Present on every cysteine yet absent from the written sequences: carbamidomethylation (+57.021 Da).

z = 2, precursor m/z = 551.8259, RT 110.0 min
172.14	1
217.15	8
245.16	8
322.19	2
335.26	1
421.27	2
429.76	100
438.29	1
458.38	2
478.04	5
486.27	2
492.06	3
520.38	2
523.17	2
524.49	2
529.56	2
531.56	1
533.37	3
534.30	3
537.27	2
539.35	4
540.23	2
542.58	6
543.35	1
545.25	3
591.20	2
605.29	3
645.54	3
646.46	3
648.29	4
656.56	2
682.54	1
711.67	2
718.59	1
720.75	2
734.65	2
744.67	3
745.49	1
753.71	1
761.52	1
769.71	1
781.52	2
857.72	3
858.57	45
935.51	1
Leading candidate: MIPLQVVFR
How sure: 99%
Mods: none | Share of listed intensity explained: 68% | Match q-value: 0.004 | Source protein: Protein DegV (degV, P32436) | Location: 25-33 | Precursor neutral mass: 1101.637 Da | Cleavage: one end was not made by the enzyme | Stretches of unproven order: P3-L4, Q5-V6, F8-R9
Annotation:
  429.76 y(7)^2
  858.57 y(7)
  245.16 b(2)
  217.15 a(2)
  648.29 y(5)
  322.19 y(2)
  486.27 y(8)^2
  781.52 b(7)
  421.27 y(3)

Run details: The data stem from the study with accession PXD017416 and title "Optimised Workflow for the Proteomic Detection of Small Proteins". Taxonomy: Bacillus subtilis subsp. subtilis str. 168. Sample details: strain: 168 trp+; material: cells; extract: trypsin digest; method: LTQ Orbitrap Elite, CID. Digestion: trypsin. Fragmentation technique: CID. Low-resolution MS/MS; allow 0.5 m/z on fragment masses.